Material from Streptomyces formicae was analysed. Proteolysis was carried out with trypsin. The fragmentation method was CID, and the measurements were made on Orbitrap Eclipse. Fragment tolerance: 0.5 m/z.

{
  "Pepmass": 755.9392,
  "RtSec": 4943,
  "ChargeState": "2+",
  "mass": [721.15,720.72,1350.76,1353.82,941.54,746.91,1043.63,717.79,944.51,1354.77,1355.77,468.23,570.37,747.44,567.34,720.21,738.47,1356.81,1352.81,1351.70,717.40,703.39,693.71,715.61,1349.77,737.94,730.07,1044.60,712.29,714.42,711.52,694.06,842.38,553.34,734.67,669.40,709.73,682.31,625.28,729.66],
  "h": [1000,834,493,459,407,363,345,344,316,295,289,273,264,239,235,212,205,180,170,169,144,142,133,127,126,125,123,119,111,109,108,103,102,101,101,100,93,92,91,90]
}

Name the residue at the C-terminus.
It is arginine (R).

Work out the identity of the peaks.
- y5, 570.37
- y6 +V, 669.40
- y8 +FQ, 944.51
- y9 +V, 1043.63
- b1 +[TMTpro]-Y, 468.23
- b2 +V, 567.34
- b3 +F, 714.42
- b4 +Q, 842.38
- b5 +V, 941.54
- y5-17, 553.34
- prec-18^2, 746.91
- y9 isotope, 1044.60

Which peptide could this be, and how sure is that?
[TMTpro]-YVFQVPLANR
Probability correct: 99%

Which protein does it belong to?
tRNA-dependent lipid II--amino acid ligase (KY5_4039, A0A291QC39), residues 175 to 184.

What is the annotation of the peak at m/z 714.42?
m/z 714.42 is identified as b3, representing the first 3 residues (YVF), charge 1+.

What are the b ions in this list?
b1, b2, b3, b4 and b5.

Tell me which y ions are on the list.
y5, y6, y8 and y9.